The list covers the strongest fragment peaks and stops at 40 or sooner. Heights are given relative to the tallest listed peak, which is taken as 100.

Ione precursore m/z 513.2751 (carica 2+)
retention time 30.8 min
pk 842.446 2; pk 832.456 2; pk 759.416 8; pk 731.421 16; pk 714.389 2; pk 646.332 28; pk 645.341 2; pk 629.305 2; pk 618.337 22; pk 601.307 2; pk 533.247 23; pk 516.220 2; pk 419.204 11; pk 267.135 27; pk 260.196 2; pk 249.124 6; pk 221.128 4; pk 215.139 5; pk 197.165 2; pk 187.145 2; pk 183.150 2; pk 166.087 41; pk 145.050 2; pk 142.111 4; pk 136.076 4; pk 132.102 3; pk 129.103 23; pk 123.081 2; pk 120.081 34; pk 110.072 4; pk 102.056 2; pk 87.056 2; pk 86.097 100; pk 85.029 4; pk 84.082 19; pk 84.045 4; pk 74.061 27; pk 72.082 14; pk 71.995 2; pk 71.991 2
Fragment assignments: 166.087: y(1) +F | 267.135: y(2) +T | 419.204: b(3) +RFD | 533.247: b(4) +N | 646.332: b(5) +L | 759.416: b(6) +I | 249.124: y(2)-H2O | 516.220: b(4)-NH3 | 629.305: b(5)-NH3 | 842.446: b(7)-H2O | 618.337: a(5) | 731.421: a(6) | 187.145: internal-IT-CO | 215.139: internal-IT | 74.061: imm T | 86.097: imm L/I | 87.056: imm N | 120.081: imm F
Assignment: RFDNLITF
Certainty: 99%
Modifications: none
Error: +1.4 ppm
Bonds covered: 5 of 7
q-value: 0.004
Species: Nitrospira moscoviensis
Termini: one end was not made by the enzyme

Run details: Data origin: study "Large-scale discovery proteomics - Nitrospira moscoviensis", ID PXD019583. Species of origin: Nitrospira moscoviensis. The sample: strain: M-1; genome: NZ_CP011801.1; material: cells; medium: NOB mineral salts medium with nitrite; setting: membrane bioreactor, steady state; extract: membrane protein fraction (DDM solubilised). Protease: chymotrypsin. MS/MS acquired on Q Exactive.